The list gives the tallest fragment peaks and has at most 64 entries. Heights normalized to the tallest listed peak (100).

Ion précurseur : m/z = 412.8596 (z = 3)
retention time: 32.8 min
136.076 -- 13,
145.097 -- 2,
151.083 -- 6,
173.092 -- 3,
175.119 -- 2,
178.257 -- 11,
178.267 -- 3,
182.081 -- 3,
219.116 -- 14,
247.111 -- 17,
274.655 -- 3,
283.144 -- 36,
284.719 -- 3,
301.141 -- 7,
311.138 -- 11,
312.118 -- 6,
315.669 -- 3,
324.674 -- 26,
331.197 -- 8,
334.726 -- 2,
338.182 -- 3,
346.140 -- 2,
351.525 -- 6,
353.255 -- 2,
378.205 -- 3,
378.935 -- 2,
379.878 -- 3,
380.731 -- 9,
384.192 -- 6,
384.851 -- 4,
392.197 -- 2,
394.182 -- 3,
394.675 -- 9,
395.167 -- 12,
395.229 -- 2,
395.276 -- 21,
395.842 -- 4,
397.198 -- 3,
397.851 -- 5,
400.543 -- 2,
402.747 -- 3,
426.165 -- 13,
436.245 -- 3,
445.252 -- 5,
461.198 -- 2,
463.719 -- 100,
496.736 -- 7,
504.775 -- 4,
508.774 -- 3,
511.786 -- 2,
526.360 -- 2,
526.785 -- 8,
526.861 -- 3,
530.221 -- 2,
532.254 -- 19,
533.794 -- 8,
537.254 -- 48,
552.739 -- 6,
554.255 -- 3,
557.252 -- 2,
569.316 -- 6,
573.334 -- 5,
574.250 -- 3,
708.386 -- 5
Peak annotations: Imm-Y (136.076); y1 (182.081); a2 (283.144); b2 (311.138); y2 (338.182); y6-H2O(2+) (397.198); b3 (426.165); y7(2+) (463.719); y8(2+) (537.254); y4 (554.255)
Assignment: YFDTRSERY (99%)
Modified residues: none | Elemental formula: C55H77N15O18 | Calculated mass: 1235.5571 Da | Mass error: -0.1 ppm | Explained intensity: 42% | Backbone bonds with an ion: 6 of 8 | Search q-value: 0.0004 | Measured neutral mass: 1235.557 Da | Order not shown by the fragments: T4-R5, S6-E7

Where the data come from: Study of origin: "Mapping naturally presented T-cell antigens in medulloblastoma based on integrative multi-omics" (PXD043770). Sample source (organism): Homo sapiens. The sample: material: brain tumor tissue; clinical group: medulloblastoma; extract: HLA class I immunoprecipitation (W6/32). The peptides were measured without protease digestion. The peptide ions were fragmented by CID; the mass spectrometer was Orbitrap Fusion Lumos.